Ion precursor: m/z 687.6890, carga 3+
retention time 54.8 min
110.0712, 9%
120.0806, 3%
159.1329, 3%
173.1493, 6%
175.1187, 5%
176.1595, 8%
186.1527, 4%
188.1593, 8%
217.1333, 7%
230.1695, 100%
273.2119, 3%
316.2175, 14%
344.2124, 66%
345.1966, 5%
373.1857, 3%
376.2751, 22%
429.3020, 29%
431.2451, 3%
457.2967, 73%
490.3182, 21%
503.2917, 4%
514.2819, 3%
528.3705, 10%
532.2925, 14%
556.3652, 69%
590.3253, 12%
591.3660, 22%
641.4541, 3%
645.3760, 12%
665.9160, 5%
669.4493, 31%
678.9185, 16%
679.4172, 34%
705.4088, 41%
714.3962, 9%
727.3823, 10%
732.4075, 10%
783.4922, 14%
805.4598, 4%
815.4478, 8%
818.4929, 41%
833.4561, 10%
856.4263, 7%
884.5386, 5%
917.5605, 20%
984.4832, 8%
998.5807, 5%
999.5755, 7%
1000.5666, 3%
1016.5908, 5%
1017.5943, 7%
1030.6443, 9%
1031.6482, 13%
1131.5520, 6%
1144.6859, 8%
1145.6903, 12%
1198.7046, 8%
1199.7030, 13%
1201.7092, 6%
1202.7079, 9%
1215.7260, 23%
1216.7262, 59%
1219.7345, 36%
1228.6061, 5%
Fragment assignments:
- 175.1187: y1 +R
- 503.2917: y4 +LTN
- 590.3253: y5 +S
- 727.3823: y6 +H
- 856.4263: y7 +E
- 984.4832: y8 +Q
- 1131.5520: y9 +F
- 1228.6061: y10 +P
- 344.2124: b1 +(+229.16)-N
- 431.2451: b2 +S
- 532.2925: b3 +T
- 645.3760: b4 +L
- 732.4075: b5 +S
- 833.4561: b6 +T
- 373.1857: y3-NH3
- 514.2819: b3-H2O
- 714.3962: b5-H2O
- 815.4478: b6-H2O
- 316.2175: a1
- 805.4598: a6
- 110.0712: imm H
- 120.0806: imm F
- 230.1695: tag ion
Call: (+229.16)-NSTLSTPFQEHSLTNR
Estimated probability: 99%
Chemical formula: C85[13C]4H142N25[15N]O30; Precursor error: -1.8 ppm; Explained intensity: 31%; Bonds covered: 13 of 15; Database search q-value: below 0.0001; Order not shown by the fragments: L13-N15

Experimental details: The sample material stems from Drosophila melanogaster. Sample conditions: material: embryos; time: 18-24 h after egg laying; extract: anti-HA immunoprecipitation; mixed conditions: BRWD3-HA IP and Oregon-R control IP, 3 replicates each. Protein digestion was performed with trypsin. The instrument was Orbitrap Fusion, and the fragmentation method was HCD.